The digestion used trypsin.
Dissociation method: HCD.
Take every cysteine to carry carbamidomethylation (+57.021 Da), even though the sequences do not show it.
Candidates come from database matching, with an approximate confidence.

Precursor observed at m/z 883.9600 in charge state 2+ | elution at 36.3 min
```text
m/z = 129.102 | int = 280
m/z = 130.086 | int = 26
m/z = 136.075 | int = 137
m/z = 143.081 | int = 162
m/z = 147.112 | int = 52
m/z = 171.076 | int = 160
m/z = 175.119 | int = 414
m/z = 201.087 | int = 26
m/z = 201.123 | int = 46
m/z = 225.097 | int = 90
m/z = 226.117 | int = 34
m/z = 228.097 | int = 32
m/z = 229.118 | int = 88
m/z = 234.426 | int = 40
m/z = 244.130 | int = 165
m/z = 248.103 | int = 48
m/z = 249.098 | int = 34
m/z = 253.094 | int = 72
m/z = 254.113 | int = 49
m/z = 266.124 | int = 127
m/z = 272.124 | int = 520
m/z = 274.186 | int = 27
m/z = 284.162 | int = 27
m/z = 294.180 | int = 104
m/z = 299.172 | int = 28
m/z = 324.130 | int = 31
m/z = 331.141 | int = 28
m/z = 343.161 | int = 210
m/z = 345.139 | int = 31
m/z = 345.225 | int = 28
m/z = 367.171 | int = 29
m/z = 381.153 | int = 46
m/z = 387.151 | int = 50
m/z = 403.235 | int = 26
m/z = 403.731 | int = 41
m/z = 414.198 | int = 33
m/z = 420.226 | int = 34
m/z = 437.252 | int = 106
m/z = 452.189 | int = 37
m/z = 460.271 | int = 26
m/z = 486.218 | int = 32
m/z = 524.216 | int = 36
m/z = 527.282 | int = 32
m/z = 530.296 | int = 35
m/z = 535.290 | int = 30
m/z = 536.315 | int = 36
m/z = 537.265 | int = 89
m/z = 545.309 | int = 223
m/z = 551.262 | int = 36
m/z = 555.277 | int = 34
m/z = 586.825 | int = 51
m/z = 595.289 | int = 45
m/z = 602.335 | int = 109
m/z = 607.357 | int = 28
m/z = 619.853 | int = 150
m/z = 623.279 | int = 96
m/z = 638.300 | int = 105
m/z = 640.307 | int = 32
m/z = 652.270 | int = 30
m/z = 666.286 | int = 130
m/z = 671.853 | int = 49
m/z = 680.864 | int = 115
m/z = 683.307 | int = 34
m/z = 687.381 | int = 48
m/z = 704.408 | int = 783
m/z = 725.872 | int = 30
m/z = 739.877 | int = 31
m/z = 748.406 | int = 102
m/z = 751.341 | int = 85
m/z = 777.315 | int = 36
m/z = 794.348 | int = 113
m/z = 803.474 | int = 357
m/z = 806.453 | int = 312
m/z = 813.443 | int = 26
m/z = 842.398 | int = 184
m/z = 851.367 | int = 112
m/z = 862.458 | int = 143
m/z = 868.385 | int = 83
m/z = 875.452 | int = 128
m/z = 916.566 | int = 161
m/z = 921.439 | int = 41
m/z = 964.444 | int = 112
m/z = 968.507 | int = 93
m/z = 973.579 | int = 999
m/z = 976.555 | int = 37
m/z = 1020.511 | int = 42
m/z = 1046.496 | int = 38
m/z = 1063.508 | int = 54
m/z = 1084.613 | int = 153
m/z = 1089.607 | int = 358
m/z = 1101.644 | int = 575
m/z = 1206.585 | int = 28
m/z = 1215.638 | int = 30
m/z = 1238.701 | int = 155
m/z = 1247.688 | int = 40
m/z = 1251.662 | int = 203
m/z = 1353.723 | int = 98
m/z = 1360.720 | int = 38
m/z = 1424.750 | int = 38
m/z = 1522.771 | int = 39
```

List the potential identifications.
[Carbamyl]-VEAADHQGIVPAVYVR
Posterior probability: 99%
Also possible: none

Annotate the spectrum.
175.119 y1 +R, 274.186 y2 +V, 437.252 y3 +Y, 536.315 y4 +V, 607.357 y5 +A, 704.408 y6 +P, 803.474 y7 +V, 916.566 y8 +I, 973.579 y9 +G, 1101.644 y10 +Q, 1238.701 y11 +H, 619.853 y11^2, 1353.723 y12 +D, 1424.750 y13 +A, 748.406 y14^2 +A, 143.081 b1 +[Carbamyl]-V, 272.124 b2 +E, 343.161 b3 +A, 414.198 b4 +A, 666.286 b6 +DH, 794.348 b7 +Q, 851.367 b8 +G, 964.444 b9 +I, 1063.508 b10 +V, 420.226 y3-NH3, 687.381 y6-NH3, 1084.613 y10-NH3, 739.877 y14-NH3^2, 254.113 b2-H2O, 777.315 b7-NH3, 1046.496 b10-NH3, 244.130 a2, 875.452 precursor-NH3^2, 201.087 internal EA, 225.097 internal DH-CO, 253.094 internal DH, 266.124 internal HQ, 299.172 internal QGI, 324.130 internal ADH, 381.153 internal DHQ, 387.151 internal EAAD, 452.189 internal ADHQ, 530.296 internal PAVYV, 136.075 immonium Y

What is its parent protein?
Spectrin alpha chain, erythrocytic 1 (SPTA1, P02549), residues 1017 to 1032.